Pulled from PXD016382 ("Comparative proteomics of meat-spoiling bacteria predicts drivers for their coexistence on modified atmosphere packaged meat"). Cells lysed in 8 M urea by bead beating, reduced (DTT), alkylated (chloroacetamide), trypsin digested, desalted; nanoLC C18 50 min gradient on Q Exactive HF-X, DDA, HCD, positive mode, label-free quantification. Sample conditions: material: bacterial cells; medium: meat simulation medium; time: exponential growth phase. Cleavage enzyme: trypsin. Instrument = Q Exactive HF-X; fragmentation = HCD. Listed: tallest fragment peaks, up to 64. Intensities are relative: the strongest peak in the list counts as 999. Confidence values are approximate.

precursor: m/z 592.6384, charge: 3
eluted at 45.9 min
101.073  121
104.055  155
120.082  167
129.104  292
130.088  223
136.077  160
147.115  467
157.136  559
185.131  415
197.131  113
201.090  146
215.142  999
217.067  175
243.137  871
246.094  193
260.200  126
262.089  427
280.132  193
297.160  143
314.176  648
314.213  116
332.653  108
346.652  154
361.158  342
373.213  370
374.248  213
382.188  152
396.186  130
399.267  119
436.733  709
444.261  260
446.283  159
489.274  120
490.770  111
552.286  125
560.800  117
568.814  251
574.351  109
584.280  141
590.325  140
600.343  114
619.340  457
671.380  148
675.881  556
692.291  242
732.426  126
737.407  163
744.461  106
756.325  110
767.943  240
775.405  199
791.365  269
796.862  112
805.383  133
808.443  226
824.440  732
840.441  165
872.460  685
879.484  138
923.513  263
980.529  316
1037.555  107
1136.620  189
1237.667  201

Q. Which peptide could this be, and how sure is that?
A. VPFM(+15.99)YHIPGQTN(+0.98)GGIK
Match probability: 98%
Alternatives: n/a

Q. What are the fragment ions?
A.
* 147.115 = y_1
* 260.200 = y_2
* 374.248 = y_4
* 489.274 = y_5
* 590.325 = y_6
* 775.405 = y_8
* 872.460 = y_9
* 436.733 = y_9(2+)
* 197.131 = b_2
* 791.365 = b_6
* 396.186 = b_6(2+)
* 129.104 = y_1-H2O
* 130.088 = y_1-NH3
* 692.291 = internal-PFM(+15.99)YH
* 805.383 = internal-PFM(+15.99)YHI
* 101.073 = immonium Q
* 104.055 = immonium M
* 120.082 = immonium F
* 136.077 = immonium Y

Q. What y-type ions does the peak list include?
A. y1, y2, y4, y5, y6, y8 and y9.

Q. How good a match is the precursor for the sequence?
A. A theoretical m/z of 592.6310 puts the error at +12.4 ppm.

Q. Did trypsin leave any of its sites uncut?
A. The peptide contains none.

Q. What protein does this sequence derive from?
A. LTA synthase family protein (RAK27_01145, A0AAW9K4K4, Carnobacterium maltaromaticum), residues 520 to 535.